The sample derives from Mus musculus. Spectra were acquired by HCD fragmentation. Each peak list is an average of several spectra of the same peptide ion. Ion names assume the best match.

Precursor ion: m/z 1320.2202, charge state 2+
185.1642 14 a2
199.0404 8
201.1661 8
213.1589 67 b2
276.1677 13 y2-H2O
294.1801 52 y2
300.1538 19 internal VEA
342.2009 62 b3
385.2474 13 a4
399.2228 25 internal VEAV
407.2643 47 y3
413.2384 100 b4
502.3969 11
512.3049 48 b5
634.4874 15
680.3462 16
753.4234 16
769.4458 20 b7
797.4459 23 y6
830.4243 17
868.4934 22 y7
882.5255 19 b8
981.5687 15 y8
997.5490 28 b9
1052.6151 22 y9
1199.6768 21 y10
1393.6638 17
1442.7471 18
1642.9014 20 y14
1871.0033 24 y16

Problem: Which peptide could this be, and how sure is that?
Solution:
1. IVEAVKELDQDTVFALANYILFK: 0.99

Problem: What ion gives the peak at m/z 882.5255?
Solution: The identity of the m/z 882.5255 peak is b8: the first 8 residues (IVEAVKEL), charge 1+.

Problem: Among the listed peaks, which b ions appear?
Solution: b2, b3, b4, b5, b7, b8 and b9.